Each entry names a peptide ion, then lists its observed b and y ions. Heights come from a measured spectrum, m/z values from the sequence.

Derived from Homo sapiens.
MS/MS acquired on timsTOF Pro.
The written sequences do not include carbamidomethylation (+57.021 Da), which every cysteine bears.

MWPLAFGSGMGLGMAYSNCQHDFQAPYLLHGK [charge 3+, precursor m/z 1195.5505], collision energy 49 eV
341.193	70	y3
599.301	63	b5
730.425	52	y6
746.369	40	b6
827.477	60	y7
890.423	75	b8
947.444	68	b9
1026.573	7	y9
1039.481	8	y17++
1078.485	65	b10
1169.031	100	y20++
1225.573	80	y21++
1391.630	90	y25++
1493.675	96	y27++

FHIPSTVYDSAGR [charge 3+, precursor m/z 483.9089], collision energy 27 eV
285.135	28	b2
390.210	33	y4
398.219	37	b3
495.271	19	b4
505.237	100	y5
582.303	20	b5
583.296	25	y11++
668.300	41	y6
683.351	33	b6
782.420	18	b7

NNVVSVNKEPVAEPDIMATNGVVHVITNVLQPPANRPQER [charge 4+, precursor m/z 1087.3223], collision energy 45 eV
328.162	46	b3
427.230	47	b4
514.262	65	b5
529.273	73	y4
541.285	82	b10++
613.330	61	b6
690.859	81	b13++
727.373	20	b7
796.899	73	b15++
870.454	49	y7
954.480	46	b18++
967.507	43	y8
984.511	100	b9
985.040	71	y17++
1034.574	61	y18++
1084.108	51	y19++
1090.536	56	b21++
1112.619	49	y20++
1255.683	79	y23++
1307.668	94	b25++

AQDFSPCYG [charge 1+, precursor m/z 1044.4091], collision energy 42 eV
399.133	57	y3
496.186	91	y4
549.230	100	b5
583.218	64	y5
646.283	39	b6
730.286	47	y6
806.314	61	b7
845.313	14	y7
969.377	70	b8

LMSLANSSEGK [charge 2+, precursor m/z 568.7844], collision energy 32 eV
204.134	84	y2
332.164	100	b3
333.177	17	y3
420.209	44	y4
621.284	44	y6
692.321	52	y7
805.405	44	y8
892.437	82	y9
1023.478	50	y10

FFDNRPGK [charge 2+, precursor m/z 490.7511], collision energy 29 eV
457.288	88	y4
571.331	81	y5
680.315	53	b5
686.358	100	y6
833.426	8	y7

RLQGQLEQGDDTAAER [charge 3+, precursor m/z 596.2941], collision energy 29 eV
375.199	63	y3
398.251	45	b3
446.236	33	y4
455.272	23	b4
505.773	63	b9++
547.283	100	y5
583.331	46	b5
662.310	75	y6
696.415	58	b6
777.337	35	y7
825.458	43	b7
834.359	61	y8
953.516	43	b8
962.417	32	y9
1010.538	42	b9
1091.460	31	y10
1204.544	29	y11